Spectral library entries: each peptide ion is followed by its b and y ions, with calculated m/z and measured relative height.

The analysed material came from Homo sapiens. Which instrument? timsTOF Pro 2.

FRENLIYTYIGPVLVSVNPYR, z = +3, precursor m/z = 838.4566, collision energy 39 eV
<pre>
304.177=0.126 = b2;
433.219=0.057 = b3;
435.235=0.414 = y3;
468.751=0.155 = b7^2;
474.269=0.305 = y8^2;
519.274=0.253 = b8^2;
547.262=0.351 = b4;
549.278=0.069 = y4;
572.330=1.000 = y10^2;
600.806=0.333 = b9^2;
600.840=0.207 = y11^2;
648.346=0.305 = y5;
657.348=0.316 = b10^2;
660.346=0.247 = b5;
685.859=0.172 = b11^2;
734.385=0.299 = b12^2;
735.378=0.919 = y6;
773.430=0.460 = b6;
783.919=0.253 = b13^2;
834.447=0.730 = y7;
840.461=0.281 = b14^2;
936.494=0.351 = b7;
947.531=0.402 = y8;
1037.542=0.299 = b8;
1046.599=0.144 = y9;
1143.652=0.684 = y10;
1183.647=0.063 = y20^2;
1200.605=0.443 = b9;
1200.674=0.471 = y11;
1313.689=0.057 = b10;
1313.758=0.057 = y12;
1370.710=0.609 = b11;
1476.821=0.155 = y13;
1566.832=0.241 = b13
</pre>

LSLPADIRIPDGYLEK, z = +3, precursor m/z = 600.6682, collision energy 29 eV
<pre>
602.340=1.000 = y10^2;
609.324=0.561 = y5;
659.854=0.578 = y11^2;
695.372=0.379 = y12^2;
743.899=0.939 = y13^2;
800.441=0.776 = y14^2;
821.404=0.491 = y7;
843.957=0.198 = y15^2;
1203.673=0.241 = y10
</pre>

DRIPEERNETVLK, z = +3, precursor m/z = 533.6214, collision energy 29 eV
<pre>
359.265=0.087 = y3;
385.219=0.348 = b3;
448.733=0.600 = b7^2;
482.272=0.191 = b4;
494.775=0.435 = y8^2;
505.754=0.922 = b8^2;
570.276=0.792 = b9^2;
607.822=0.452 = y10^2;
611.315=0.235 = b5;
620.799=0.617 = b10^2;
664.364=0.287 = y11^2;
670.334=1.000 = b11^2;
726.876=0.635 = b12^2;
740.357=0.287 = b6;
1339.660=0.617 = b11
</pre>

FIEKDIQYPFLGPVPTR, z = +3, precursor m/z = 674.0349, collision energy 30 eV
<pre>
370.227=0.114 = y7^2;
373.219=0.114 = y3;
437.737=0.568 = b7^2;
472.288=0.886 = y4;
492.287=0.568 = y9^2;
519.269=1.000 = b8^2;
567.795=0.284 = b9^2;
569.341=0.966 = y5;
573.819=0.557 = y10^2;
626.362=0.807 = y6;
641.329=0.818 = b10^2;
739.446=0.477 = y7;
746.408=0.125 = b6;
874.467=0.273 = b7;
880.473=0.670 = y15^2;
886.515=0.273 = y8;
983.567=0.295 = y9;
1037.530=0.614 = b8;
1134.583=0.125 = b9;
1281.651=0.477 = b10;
1451.757=0.125 = b12
</pre>

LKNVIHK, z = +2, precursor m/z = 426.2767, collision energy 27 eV
<pre>
284.172=0.706 = y2;
356.229=0.203 = b3;
397.256=0.119 = y3;
455.298=0.661 = b4;
496.324=0.316 = y4;
568.382=0.249 = b5;
610.367=1.000 = y5;
705.441=0.446 = b6;
738.462=0.384 = y6
</pre>

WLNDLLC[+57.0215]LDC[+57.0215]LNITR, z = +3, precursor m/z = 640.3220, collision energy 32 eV
<pre>
300.171=0.638 = b2;
503.294=0.826 = y4;
616.378=0.435 = y5;
642.325=0.391 = b5;
776.408=0.145 = y6;
891.435=0.522 = y7;
1004.519=1.000 = y8
</pre>

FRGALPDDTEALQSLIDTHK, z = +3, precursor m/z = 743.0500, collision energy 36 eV
<pre>
284.172=0.282 = y2;
379.203=0.607 = b7^2;
385.219=0.085 = y3;
432.235=0.171 = b4;
471.256=0.376 = y8^2;
487.241=0.667 = b9^2;
500.246=0.419 = y4;
545.319=0.632 = b5;
551.762=0.402 = b10^2;
563.317=0.231 = y10^2;
587.280=0.333 = b11^2;
613.330=1.000 = y5;
643.822=0.094 = b12^2;
707.852=0.581 = b13^2;
726.414=0.171 = y6;
807.910=0.094 = b15^2;
813.446=0.573 = y7;
841.915=0.376 = y15^2;
872.426=0.598 = b8;
941.505=0.239 = y8;
1054.589=0.179 = y9;
1102.516=0.094 = b10;
1173.553=0.359 = b11;
1254.669=0.359 = y11;
1286.638=0.248 = b12
</pre>

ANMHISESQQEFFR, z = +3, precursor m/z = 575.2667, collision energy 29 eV
<pre>
322.187=1.000 = y2;
454.187=0.570 = b4;
469.256=0.127 = y3;
567.271=0.583 = b5;
598.298=0.557 = y4;
654.303=0.620 = b6;
726.357=0.139 = y5;
783.345=0.127 = b7;
941.448=0.127 = y7
</pre>

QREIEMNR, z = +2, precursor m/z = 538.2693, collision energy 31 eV
<pre>
420.202=0.365 = y3;
527.294=1.000 = b4;
549.245=0.452 = y4;
656.336=0.323 = b5;
662.329=0.699 = y5;
901.420=0.409 = b7
</pre>

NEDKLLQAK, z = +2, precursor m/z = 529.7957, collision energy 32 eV
<pre>
244.093=0.266 = b2;
346.208=0.772 = y3;
359.120=0.658 = b3;
459.293=0.759 = y4;
572.377=0.785 = y5;
600.299=0.620 = b5;
700.472=1.000 = y6;
713.383=0.152 = b6;
815.499=0.139 = y7;
841.441=0.797 = b7
</pre>

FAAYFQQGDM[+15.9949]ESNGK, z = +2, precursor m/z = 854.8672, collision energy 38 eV
<pre>
219.113=0.708 = b2;
290.150=0.641 = b3;
318.177=0.117 = y3;
405.209=0.650 = y4;
453.213=1.000 = b4;
534.252=0.854 = y5;
600.282=0.592 = b5;
681.287=0.476 = y6;
728.340=0.408 = b6;
796.314=0.214 = y7;
853.336=0.398 = y8;
856.399=0.932 = b7;
913.420=0.505 = b8;
981.394=0.369 = y9;
1028.447=0.301 = b9;
1109.453=0.437 = y10;
1175.483=0.223 = b10;
1256.521=0.204 = y11;
1419.584=0.340 = y12;
1490.622=0.097 = y13
</pre>

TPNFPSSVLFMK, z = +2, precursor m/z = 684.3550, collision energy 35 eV
<pre>
313.151=0.360 = b3;
425.222=0.291 = y3;
460.219=1.000 = b4;
538.306=0.256 = y4;
637.374=0.302 = y5;
811.438=0.116 = y7;
908.491=0.686 = y8;
1055.559=0.582 = y9;
1169.602=0.593 = y10
</pre>